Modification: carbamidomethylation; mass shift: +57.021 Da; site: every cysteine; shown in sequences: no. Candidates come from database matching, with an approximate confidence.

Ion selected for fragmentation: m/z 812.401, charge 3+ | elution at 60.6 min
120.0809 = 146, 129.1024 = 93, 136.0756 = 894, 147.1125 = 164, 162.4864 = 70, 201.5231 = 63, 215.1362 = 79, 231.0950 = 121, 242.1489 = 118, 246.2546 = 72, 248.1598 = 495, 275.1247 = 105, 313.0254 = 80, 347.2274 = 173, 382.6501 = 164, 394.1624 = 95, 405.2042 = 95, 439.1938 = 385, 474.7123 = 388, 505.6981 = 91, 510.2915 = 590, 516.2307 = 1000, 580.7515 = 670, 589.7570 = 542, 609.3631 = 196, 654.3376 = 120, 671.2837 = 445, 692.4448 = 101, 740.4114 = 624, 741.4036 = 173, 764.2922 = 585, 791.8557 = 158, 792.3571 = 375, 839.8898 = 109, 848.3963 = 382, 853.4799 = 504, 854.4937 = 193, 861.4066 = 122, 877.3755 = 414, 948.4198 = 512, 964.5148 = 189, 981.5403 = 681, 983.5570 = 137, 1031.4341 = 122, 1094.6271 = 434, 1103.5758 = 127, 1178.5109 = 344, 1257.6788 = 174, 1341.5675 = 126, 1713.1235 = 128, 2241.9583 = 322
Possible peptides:
* HHETSGDLATEYLQLMVYVTK, secure
Modifications: none | Elemental formula: C108H167N27O35S | Calculated monoisotopic mass: 2434.1839 Da | Share of listed intensity explained: 83% | Bonds covered: 14 of 20 | Protein match: Tumor necrosis factor ligand superfamily member 11 (TNFSF11, O14788)
Matched peaks: y1-H2O (129.10), imm. Y (136.08), y1 (147.11), int(ET) (231.10), int(LQ) (242.15), y2 (248.16), b2 (275.12), y3 (347.23), b7²⁺ (382.65), int(TEY) (394.16), b8²⁺ (439.19), b9²⁺ (474.71), y4 (510.29), b10-H2O²⁺ (516.23), b11-H2O²⁺ (580.75), b11²⁺ (589.76), y5 (609.36), b12²⁺ (671.28), y6 (740.41), b7 (764.29), b14²⁺ (791.86), b15-NH3²⁺ (839.89), b15²⁺ (848.40), y7 (853.48), b8 (877.38), b9 (948.42), y8-NH3 (964.51), y8 (981.54), b10-H2O (1031.43), y9 (1094.63), b11 (1178.51), y10 (1257.68), b12 (1341.57)

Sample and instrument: The sample comes from Homo sapiens. Protease used: trypsin. Fragmentation type: HCD.